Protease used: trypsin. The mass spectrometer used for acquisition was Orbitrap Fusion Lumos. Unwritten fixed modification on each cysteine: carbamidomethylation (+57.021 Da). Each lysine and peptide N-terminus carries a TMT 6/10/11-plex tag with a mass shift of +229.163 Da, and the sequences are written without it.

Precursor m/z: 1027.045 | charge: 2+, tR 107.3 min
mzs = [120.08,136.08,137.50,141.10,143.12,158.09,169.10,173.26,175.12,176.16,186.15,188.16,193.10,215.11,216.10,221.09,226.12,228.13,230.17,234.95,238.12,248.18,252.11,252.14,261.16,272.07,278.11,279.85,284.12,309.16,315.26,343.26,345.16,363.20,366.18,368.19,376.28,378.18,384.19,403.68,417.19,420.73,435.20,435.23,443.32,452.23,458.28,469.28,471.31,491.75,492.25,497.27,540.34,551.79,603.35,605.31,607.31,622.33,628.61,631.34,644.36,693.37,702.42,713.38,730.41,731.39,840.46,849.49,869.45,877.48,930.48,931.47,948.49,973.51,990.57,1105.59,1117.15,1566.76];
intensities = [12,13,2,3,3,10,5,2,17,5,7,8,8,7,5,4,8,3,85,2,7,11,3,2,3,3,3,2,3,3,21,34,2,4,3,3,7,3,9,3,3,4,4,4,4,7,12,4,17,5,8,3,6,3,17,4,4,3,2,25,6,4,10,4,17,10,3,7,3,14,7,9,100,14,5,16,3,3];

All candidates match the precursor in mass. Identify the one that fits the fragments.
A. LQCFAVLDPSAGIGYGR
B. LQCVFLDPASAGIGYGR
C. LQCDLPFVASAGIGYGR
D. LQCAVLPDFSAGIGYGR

It's B: LQCVFLDPASAGIGYGR.

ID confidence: 99%
Peak assignments:
120.08 Imm-F
136.08 Imm-Y
141.10 int PA-CO
158.09 y1-NH3
169.10 int PA
175.12 y1
193.10 int GY-CO
215.11 y2-NH3
216.10 int SAG
221.09 int GY
228.13 int GIG
230.17 cleaved tag
261.16 int FL
278.11 int GYG
284.12 int DPA
315.26 a1
343.26 b1
378.18 y3-NH3
384.19 int PASAG
435.20 y4-NH3
443.32 a2
452.23 y4
471.31 b2
497.27 int PASAGI
603.35 a3
605.31 y6-NH3
622.33 y6
631.34 b3
693.37 y7
702.42 a4
713.38 b4-NH3
730.41 b4
849.49 a5
877.48 b5
930.48 y10-H2O
931.47 y10-NH3
948.49 y10
990.57 b6
1105.59 b7